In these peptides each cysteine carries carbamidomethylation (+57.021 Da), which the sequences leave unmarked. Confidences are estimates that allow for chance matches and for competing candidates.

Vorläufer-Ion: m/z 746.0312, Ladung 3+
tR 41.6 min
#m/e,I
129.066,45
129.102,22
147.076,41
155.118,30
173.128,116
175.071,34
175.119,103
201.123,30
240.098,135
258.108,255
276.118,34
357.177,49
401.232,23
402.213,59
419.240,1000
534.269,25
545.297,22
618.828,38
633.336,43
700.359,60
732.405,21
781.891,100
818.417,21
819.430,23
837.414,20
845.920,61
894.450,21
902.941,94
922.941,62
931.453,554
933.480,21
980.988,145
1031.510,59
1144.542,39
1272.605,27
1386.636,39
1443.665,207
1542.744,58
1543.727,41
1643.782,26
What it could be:
- SSTVGNQYYFRNSVVDPFR, probability 99%
Precursor mass error: +0.4 ppm
Explained intensity: 81%
Precursor neutral mass: 2235.072 Da
Residues whose order the peaks leave open: P17-F18
Matched peaks:
419.240,y3
931.453,y15^2
258.108,b3-H2O
980.988,y16^2
173.128,internal-TV-CO
175.119,y1
781.891,y12^2
902.941,y14^2
922.941,y15-NH3^2
845.920,y13^2
700.359,y11^2
402.213,y3-NH3
1031.510,y17^2
357.177,b4-H2O
633.336,y5
147.076,a2
618.828,y10^2
175.071,b2
276.118,b3
201.123,internal-TV
534.269,y4
401.232,y3-H2O
819.430,y7
545.297,y9^2
732.405,y6
933.480,y8
837.414,y13-NH3^2

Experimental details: Spectra were acquired by HCD fragmentation. Material: synthetic peptides.